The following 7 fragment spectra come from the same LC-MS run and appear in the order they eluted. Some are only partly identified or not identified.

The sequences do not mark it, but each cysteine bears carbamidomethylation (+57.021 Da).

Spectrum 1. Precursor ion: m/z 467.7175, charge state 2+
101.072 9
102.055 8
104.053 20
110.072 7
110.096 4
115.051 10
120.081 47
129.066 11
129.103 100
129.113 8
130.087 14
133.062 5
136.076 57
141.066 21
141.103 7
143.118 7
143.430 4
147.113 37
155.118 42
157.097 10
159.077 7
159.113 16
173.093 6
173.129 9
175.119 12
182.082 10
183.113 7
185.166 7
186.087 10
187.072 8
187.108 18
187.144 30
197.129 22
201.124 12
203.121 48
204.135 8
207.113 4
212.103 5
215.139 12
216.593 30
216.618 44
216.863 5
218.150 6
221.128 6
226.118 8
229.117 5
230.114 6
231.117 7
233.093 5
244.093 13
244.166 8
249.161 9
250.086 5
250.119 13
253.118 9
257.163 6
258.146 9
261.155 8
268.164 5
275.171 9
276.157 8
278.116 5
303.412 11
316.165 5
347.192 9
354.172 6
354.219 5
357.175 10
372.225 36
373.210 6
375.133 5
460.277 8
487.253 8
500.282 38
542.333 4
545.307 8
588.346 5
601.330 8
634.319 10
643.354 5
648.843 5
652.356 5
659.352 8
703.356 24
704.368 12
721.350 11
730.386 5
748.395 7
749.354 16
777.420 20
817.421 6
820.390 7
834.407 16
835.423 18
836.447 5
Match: QGDFDPGAK [99%]
Formula: C40H59N11O15; Calculated monoisotopic mass: 933.4192 Da; Error: +1.3 ppm; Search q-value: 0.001; Protein: Angiotensin-converting enzyme (ACE, P12821); Taxon: Homo sapiens; Cleavage: one end was not made by the enzyme
Peak identities:
101.072 a1
120.081 imm(F)
129.103 y1-H2O
130.087 y1-NH3
147.113 y1
186.087 b2
201.124 y2-NH3
218.150 y2
257.163 y3-H2O
258.146 y3-NH3
275.171 y3
372.225 y4
487.253 y5
634.319 y6
749.354 y7

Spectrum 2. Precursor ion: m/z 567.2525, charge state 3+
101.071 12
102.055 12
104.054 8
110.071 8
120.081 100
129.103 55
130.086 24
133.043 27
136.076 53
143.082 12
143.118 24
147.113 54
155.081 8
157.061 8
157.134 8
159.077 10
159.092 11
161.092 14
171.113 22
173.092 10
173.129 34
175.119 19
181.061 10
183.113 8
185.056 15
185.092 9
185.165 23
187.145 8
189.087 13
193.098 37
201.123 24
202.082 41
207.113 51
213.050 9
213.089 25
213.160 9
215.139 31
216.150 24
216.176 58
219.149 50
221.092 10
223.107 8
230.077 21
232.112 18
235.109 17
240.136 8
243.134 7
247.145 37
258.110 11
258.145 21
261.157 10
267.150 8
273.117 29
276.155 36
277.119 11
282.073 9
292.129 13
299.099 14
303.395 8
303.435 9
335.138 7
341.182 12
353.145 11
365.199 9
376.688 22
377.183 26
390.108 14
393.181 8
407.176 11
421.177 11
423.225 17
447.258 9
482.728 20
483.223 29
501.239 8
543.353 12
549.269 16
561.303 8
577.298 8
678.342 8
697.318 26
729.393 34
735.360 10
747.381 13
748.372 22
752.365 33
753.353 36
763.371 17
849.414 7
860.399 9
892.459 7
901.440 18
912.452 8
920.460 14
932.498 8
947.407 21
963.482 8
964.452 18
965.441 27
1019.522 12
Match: DNCVFVPDPHQN(deam)EK [70%]
Peak identities:
101.071 imm(Q)
102.055 imm(E)
110.071 imm(H)
120.081 imm(F)
129.103 y1-H2O
130.086 y1-NH3
133.043 imm(C(cam))
147.113 y1
202.082 a2
213.050 b2-NH3
230.077 b2
258.145 y2-H2O
276.155 y2
377.183 y6^2
390.108 b3
407.176 int. CVF
483.223 y8^2
501.239 y4-H2O
753.353 y6
947.407 b8
965.441 y8

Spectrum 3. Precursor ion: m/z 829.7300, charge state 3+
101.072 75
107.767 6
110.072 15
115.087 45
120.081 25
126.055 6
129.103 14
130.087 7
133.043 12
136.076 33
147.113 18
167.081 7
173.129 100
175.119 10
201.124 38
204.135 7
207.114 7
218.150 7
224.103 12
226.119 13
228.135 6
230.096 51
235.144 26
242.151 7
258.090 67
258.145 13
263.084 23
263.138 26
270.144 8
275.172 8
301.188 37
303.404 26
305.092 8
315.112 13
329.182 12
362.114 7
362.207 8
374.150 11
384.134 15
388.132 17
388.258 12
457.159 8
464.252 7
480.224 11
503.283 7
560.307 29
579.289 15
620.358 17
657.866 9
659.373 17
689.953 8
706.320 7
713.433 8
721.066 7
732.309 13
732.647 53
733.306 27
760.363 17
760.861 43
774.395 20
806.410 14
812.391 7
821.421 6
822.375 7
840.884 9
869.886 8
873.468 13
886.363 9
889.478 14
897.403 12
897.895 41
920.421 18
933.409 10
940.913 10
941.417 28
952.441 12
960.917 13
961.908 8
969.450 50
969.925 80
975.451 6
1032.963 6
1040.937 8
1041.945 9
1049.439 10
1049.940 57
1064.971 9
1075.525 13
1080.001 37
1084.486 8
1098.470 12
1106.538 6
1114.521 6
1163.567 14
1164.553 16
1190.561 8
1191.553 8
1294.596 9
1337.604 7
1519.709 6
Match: SLQPGTSHVNEFDSDVDVGDLQK [99%]
Formula: C105H163N29O41; Calculated monoisotopic mass: 2486.1561 Da; Error: +4.8 ppm; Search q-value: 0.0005; Protein: Pancreatic triacylglycerol lipase (Pnlip, Q6P8U6); Taxon: Mus musculus; Cleavage: one end was not made by the enzyme
Peak identities:
101.072 imm(Q)
110.072 imm(H)
120.081 imm(F)
129.103 y1-H2O
130.087 y1-NH3
147.113 y1
173.129 a2
201.124 b2
258.145 y2-NH3
275.172 y2
301.188 a3
329.182 b3
388.258 y3
480.224 int. HVNE
503.283 y4
560.307 y5
579.289 int. PGTSHV
659.373 y6
774.395 y7
873.468 y8
952.441 y17^2
1041.945 b20-NH3^2
1075.525 y10
1080.001 y20^2
1190.561 y11

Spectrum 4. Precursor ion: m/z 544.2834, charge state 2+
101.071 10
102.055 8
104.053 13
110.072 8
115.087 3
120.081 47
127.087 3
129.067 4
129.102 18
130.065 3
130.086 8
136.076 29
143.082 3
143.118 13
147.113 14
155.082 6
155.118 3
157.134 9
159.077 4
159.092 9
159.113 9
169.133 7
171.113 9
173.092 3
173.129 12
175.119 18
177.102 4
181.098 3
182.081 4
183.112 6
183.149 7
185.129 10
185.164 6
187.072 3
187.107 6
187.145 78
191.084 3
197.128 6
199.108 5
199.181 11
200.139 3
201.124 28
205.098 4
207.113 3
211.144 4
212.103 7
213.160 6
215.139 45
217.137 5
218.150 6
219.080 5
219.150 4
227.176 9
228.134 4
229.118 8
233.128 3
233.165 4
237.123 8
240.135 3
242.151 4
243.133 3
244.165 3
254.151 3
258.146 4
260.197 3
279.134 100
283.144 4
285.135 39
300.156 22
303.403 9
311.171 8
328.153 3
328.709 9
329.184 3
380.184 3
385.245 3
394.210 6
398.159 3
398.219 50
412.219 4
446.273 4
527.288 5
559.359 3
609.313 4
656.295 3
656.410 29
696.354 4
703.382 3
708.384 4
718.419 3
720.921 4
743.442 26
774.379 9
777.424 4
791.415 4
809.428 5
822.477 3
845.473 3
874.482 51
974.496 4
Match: FHIPNVTPY [98%]
Formula: C53H74N12O13; Calculated monoisotopic mass: 1086.5498 Da; Error: +2.2 ppm; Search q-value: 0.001; Protein: Angiotensin-converting enzyme (Ace, P09470); Taxon: Mus musculus; Cleavage: one end was not made by the enzyme
Peak identities:
110.072 imm(H)
120.081 imm(F)
136.076 imm(Y)
182.081 y1
279.134 y2
285.135 b2
311.171 int. PNV
380.184 y3
398.219 b3
412.219 int. PNVT
609.313 b5
708.384 b6
791.415 b7-H2O
809.428 b7

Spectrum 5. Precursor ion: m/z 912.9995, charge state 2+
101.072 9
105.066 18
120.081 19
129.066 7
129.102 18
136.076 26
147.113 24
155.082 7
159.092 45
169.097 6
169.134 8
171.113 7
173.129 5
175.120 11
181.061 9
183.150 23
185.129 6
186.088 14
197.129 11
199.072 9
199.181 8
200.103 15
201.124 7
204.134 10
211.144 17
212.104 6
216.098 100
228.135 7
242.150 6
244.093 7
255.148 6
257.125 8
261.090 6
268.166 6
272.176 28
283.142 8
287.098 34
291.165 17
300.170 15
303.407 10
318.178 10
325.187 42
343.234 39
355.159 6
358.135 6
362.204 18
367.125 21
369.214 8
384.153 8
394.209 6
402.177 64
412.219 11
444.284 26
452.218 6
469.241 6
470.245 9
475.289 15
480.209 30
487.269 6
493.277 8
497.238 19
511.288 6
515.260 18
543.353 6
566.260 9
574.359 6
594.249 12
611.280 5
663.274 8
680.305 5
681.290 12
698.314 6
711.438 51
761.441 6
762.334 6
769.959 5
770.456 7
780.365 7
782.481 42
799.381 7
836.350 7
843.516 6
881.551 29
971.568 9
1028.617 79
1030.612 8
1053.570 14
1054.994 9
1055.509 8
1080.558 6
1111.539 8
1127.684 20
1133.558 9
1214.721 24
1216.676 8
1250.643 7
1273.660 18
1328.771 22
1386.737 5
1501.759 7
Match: NGN(deam)PLNSVFVAPAVTPVK [50%]; else N(deam)GNPLNSVFVAPAVTPVK [40%]
The site of the modification is ambiguous.
Protein: Cyclic GMP-AMP phosphodiesterase SMPDL3A (Smpdl3a, P70158); Taxon: Mus musculus
Peak identities for the first candidate:
120.081 imm(F)
129.102 y1-H2O
147.113 y1
268.166 int. VAP
287.098 b3
325.187 int. PLN
343.234 y3
367.125 b4-NH3
369.214 int. PAVT
384.153 b4
412.219 int. PLNS
444.284 y4
469.241 a5
480.209 b5-NH3
497.238 b5
511.288 int. PLNSV
543.353 y5
594.249 b6-NH3
611.280 b6
680.305 b7-H2O
681.290 b7-NH3
698.314 b7
711.438 y7
761.441 y15-NH3^2
769.959 y15^2
770.456 y15^2 13C
780.365 b8-NH3
782.481 y8
881.551 y9
1028.617 y10
1127.684 y11
1214.721 y12
1328.771 y13

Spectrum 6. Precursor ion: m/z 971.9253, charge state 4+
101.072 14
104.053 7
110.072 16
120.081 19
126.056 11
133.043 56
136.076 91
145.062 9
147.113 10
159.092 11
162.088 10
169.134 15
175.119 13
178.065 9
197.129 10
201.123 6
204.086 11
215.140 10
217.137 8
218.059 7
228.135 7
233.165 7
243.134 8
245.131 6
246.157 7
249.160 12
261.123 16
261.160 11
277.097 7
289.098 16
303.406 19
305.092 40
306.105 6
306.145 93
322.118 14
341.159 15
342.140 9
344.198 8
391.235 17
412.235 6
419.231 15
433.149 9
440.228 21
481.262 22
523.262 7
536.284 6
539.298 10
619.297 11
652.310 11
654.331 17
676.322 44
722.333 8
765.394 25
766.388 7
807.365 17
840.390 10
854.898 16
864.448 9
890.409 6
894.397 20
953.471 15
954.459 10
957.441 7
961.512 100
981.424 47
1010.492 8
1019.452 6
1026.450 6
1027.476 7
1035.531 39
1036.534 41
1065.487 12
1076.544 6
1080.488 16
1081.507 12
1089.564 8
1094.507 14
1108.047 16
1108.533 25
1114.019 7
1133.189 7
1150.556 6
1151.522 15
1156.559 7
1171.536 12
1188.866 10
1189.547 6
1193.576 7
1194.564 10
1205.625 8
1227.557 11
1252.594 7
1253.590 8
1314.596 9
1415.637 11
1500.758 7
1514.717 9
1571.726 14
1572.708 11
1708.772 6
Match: SGCQGDSGGPLHCMVN(deam)GQYAVHGVTSFVSSMGCNVAR [90%]
Formula: C158H246N50O55S5; Calculated monoisotopic mass: 3883.6593 Da; Error: +3.3 ppm; Protein: Chymotrypsin-like elastase family member 1 (Cela1, Q91X79); Taxon: Mus musculus
Peak identities:
101.072 imm(Q)
104.053 imm(M)
110.072 imm(H)
120.081 imm(F)
133.043 imm(C(cam))
136.076 imm(Y)
145.062 b2
175.119 y1
246.157 y2
277.097 a3
305.092 b3
433.149 b4
619.297 y5
676.322 y6
807.365 y7
854.898 y16^2
894.397 y8
981.424 y9
1080.488 y10
1114.019 y21^2
1151.522 y33^3
1171.536 y22^2
1227.557 y11
1314.596 y12
1415.637 y13
1514.717 y14
1571.726 y15
1708.772 y16

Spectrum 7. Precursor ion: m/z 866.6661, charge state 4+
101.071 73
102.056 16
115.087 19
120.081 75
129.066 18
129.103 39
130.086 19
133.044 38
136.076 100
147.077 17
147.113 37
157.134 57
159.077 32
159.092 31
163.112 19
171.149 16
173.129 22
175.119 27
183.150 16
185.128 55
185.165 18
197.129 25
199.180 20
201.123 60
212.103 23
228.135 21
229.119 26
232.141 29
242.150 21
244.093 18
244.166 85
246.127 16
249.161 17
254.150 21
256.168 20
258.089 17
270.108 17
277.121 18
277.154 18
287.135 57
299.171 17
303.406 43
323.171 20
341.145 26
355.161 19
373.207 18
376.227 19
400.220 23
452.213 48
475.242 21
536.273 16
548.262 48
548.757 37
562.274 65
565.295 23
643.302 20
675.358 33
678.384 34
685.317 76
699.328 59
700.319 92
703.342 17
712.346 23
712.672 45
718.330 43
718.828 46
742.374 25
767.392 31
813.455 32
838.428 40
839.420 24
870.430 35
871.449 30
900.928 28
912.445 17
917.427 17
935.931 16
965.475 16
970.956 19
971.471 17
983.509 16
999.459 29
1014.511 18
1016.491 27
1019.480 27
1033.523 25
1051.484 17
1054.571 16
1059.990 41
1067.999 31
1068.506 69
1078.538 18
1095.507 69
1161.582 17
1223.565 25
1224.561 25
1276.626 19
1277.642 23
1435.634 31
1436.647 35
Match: GAVAVNEEFLRSYFTEKAASYNGEDDLHMAK via the M+1 peak [55%]
Peak identities:
101.071 a2
102.056 imm(E)
120.081 imm(F)
129.066 b2
129.103 y1-H2O
130.086 y1-NH3
136.076 imm(Y)
147.113 y1
201.123 y2-NH3
228.135 b3
299.171 b4
917.427 b9
1033.523 b19-H2O^2
1095.507 y19^2

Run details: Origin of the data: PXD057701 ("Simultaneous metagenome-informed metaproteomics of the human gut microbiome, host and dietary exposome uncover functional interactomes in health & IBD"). Organisms in this study: Homo sapiens and Mus musculus. The proteins underwent trypsin digestion. Ion dissociation was performed by HCD.